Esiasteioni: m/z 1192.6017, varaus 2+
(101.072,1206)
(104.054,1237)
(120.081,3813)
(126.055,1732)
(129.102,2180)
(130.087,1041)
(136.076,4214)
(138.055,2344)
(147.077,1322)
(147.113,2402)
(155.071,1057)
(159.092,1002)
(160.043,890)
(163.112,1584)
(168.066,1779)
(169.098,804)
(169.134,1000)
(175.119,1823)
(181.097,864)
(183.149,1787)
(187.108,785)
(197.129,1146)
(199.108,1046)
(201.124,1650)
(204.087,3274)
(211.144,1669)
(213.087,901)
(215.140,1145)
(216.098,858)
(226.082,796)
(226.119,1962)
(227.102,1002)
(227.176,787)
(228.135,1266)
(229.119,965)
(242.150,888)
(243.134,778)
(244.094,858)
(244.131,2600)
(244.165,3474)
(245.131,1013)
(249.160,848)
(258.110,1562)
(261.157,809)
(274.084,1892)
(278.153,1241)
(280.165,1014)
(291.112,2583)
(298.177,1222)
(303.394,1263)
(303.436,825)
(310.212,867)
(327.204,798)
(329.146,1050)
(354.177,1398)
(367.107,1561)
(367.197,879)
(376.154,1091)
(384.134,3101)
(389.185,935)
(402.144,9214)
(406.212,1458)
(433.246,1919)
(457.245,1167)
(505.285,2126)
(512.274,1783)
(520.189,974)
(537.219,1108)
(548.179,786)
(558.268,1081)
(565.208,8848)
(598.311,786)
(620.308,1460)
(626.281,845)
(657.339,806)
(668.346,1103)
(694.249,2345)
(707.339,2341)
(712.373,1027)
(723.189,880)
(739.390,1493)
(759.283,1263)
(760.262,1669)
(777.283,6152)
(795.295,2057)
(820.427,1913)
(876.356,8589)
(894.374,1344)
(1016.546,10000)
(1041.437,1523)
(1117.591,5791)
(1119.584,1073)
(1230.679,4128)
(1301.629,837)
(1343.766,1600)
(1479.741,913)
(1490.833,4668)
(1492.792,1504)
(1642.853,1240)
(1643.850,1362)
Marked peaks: y_9 1016.55; b_3 402.14; b_4 565.21; b_7-H2O 876.36; b_6-H2O 777.28; y_10 1117.59; y_13 1490.83; imm Y 136.08; y_11 1230.68; imm F 120.08; b_3-H2O 384.13; y_1 147.11; b_5 694.25; y_6 707.34; y_1-H2O 129.10; y_4 505.29; b_6 795.30; y_7 820.43; b_2 274.08; int PVLSD 512.27; int TV 201.12; y_12 1343.77; b_8 1041.44; y_5 620.31; y_3 406.21; b_7 894.37; int VQ 228.14; y_2 278.15; imm M 104.05; int TPV 298.18; imm Q 101.07; int PV 197.13; int LT 215.14; int TP 199.11; y_1-NH3 130.09; int TPV-H2O 280.17; int PV-CO 169.13; y_3-NH3 389.19; b_1 160.04; int PVL 310.21; int TP-H2O 181.10; int IL 227.18; b_4-NH3 548.18
Top candidate: [Formyl]-MNQYETVFILTPVLSDVQMK
Assignment confidence: 90%
Modified residues: formylation on the N-terminus
Elemental formula: C107H170N24O33S2
Error: +3.6 ppm
Explained intensity: 60%

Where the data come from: Cleaved with trypsin. Fragmentation was carried out by HCD.